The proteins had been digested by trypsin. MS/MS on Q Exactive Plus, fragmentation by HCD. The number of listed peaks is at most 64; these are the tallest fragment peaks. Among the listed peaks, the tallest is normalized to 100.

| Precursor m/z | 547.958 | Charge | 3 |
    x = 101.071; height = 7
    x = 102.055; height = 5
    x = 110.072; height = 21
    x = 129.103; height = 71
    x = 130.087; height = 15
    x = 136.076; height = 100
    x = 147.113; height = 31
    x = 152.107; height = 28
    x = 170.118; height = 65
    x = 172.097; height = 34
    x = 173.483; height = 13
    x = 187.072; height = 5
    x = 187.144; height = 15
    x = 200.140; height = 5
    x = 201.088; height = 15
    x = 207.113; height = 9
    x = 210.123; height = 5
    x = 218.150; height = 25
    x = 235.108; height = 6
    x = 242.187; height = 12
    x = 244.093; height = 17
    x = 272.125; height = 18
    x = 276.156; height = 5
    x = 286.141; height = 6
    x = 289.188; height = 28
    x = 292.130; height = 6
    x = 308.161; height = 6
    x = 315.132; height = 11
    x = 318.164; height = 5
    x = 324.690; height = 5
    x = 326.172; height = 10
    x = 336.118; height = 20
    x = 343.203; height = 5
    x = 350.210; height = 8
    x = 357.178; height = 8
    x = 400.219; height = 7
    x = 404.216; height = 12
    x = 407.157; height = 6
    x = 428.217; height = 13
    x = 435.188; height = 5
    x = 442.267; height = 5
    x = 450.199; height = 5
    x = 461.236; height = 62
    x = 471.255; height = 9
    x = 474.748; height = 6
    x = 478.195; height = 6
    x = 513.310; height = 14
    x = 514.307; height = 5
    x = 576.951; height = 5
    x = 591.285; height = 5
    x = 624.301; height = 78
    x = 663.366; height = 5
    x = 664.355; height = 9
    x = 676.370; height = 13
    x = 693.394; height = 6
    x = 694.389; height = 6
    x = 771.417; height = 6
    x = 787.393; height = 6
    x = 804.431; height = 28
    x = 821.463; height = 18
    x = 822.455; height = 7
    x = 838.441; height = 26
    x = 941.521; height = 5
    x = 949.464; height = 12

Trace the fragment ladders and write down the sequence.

The precursor, m/z 547.958 with charge state 3+, has neutral mass 1640.852 Da.

From a start of water plus a proton (19.018), the y ions read from the C-terminal end:
y1 147.113: +128.095 = K
y2 218.150: +71.037 = A
y3 289.188: +71.038 = A
y4 404.216: +115.028 = D
y5 461.236: +57.020 = G
y6 624.301: +163.065 = Y
y ion 838.441: +214.140 = a gap that could be L/I + T
Remaining mass between the last y ion and MH+: 803.42 = residues not identified by this step

b ladder from the N-terminus, baseline proton = 1.007:
b2 242.187: +241.180 = a gap that could be K + L/I
b4 442.267: +200.080 = a gap that could be A + E
b5 513.310: +71.043 = A
b6 676.370: +163.060 = Y
b7 804.431: +128.061 = Q

These singly charged ions give only part of the sequence: <241.180><200.080>AYQ<214.140>YGDAAK.

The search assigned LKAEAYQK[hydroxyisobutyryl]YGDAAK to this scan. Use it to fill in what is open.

241.180 Da is LK, whose residues add up to 241.179.
200.080 Da is AE, whose residues add up to 200.080.
214.140 Da is K[hydroxyisobutyryl], whose residues add up to 214.132.
Peptide mass: 1640.841 Da (calculated).

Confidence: 0.90
Ions assigned:
y1: 147.11
y2: 218.15
y3: 289.19
y4: 404.22
y5: 461.24
y6: 624.30
y7: 838.44
b2: 242.19
b4: 442.27
b5: 513.31
b6: 676.37
b7: 804.43
y1-H2O: 129.10
y1-NH3: 130.09
y2-H2O: 200.14
y8-NH3: 949.46
y8-H2O²⁺: 474.75
b7-NH3: 787.39
int DA: 187.07
int AE: 201.09
int AY-CO: 207.11
int AY: 235.11
int GDA: 244.09
int AEA: 272.13
int YQ: 292.13
int GDAA: 315.13
int YGD: 336.12
int KAEA: 400.22
int YGDA: 407.16
int AEAY: 435.19
immonium Q: 101.07
immonium E: 102.06
immonium Y: 136.08